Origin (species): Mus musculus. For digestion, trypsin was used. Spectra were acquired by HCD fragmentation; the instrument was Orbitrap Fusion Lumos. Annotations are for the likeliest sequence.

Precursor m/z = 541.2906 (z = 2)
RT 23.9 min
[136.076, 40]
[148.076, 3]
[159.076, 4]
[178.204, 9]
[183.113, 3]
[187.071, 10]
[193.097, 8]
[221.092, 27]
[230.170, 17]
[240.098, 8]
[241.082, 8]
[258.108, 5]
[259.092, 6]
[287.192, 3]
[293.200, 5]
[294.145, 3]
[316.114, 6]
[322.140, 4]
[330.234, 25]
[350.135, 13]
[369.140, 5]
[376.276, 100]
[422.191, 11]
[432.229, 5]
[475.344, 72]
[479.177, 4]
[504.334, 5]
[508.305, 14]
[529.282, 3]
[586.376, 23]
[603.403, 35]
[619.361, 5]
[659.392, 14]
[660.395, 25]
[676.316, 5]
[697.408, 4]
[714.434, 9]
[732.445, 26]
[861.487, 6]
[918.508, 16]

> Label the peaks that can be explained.
376.28 y1 +K(tmt), 475.34 y2 +V, 603.40 y3 +Q, 732.45 y4 +E, 861.49 y5 +E, 918.51 y6 +G, 221.09 b2 +YG, 350.14 b3 +E, 479.18 b4 +E, 586.38 y3-NH3, 714.43 y4-H2O, 193.10 a2, 322.14 a3, 159.08 internal-GE-CO, 187.07 internal-GE, 240.10 internal-EQ-H2O, 241.08 internal-EE-H2O, 258.11 internal-EQ, 259.09 internal-EE, 316.11 internal-GEE, 136.08 imm(Y), 230.17 whole tag

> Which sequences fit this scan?
- YGEEQVK(tmt), probability 0.99

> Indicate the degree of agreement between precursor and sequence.
With a calculated m/z of 541.2900, the error comes to +1.1 ppm.

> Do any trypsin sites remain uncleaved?
None present.

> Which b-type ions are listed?
b2, b3 and b4.